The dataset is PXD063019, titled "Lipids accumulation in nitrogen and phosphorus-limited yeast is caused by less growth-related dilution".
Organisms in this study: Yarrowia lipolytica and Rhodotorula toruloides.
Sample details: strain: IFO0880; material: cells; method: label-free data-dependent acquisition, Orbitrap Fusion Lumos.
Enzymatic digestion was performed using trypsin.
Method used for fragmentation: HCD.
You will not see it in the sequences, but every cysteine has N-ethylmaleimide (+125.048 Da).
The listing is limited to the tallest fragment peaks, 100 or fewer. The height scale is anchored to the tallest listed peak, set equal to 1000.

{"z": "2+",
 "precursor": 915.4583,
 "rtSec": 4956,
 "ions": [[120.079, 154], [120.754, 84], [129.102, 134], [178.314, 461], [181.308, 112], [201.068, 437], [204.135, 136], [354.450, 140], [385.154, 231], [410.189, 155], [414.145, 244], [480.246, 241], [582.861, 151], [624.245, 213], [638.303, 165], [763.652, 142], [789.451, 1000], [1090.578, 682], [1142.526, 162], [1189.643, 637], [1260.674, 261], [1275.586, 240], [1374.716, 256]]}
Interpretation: GVCANAVDSVPVLFEGK
Estimated confidence: high
Could also be: n/a
Cleavages seen: 8 of 16; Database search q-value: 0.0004; Species: Rhodotorula toruloides; Order taken from the database: G1-C3, D8-V10, P11-L13, F14-E15, G16-K17
Peak labels:
789.45  y7
1090.58  y10
1189.64  y11
1260.67  y12
1374.72  y13
414.15  int. CAN
480.25  y4
385.15  b3
624.25  b6-NH3
120.08  imm(F)
204.14  y2
129.10  a2